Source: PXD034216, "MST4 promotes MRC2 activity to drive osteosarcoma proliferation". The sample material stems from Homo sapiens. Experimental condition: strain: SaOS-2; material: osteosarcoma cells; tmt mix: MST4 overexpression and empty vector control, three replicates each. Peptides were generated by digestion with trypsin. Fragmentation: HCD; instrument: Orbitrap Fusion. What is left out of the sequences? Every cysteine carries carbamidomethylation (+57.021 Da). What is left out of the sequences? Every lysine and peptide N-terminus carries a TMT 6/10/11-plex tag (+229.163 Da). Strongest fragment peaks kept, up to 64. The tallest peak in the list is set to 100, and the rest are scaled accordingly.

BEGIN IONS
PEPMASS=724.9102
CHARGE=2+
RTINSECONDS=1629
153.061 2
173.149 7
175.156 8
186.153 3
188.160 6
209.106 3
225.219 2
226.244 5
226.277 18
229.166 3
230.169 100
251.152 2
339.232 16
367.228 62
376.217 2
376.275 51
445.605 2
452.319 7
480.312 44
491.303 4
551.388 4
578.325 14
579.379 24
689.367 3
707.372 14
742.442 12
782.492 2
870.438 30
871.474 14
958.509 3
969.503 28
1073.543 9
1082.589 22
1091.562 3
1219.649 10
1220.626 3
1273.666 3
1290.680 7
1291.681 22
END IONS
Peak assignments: intact tag at 230.169 | b1 at 367.228 | y1 at 376.275 | b2 at 480.312 | y5 at 870.438 | y6 at 969.503 | b3 at 579.379 | y7 at 1082.589 | a1 at 339.232 | b5 at 871.474 | y4 at 707.372 | y3 at 578.325 | b4 at 742.442 | b7 at 1073.543 | a2 at 452.319 | y2 at 491.303 | a3 at 551.388 | y4-H2O at 689.367 | b6 at 958.509
Candidate sequences:
* HLVYESDK: 99%
Modifications: only the fixed ones; Chemical formula: C60[13C]8H107N13[15N]2O19; Monoisotopic mass: 1447.8077 Da; Precursor error: -1.3 ppm; Share of listed intensity explained: 80%; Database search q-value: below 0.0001; Protein's organism: Homo sapiens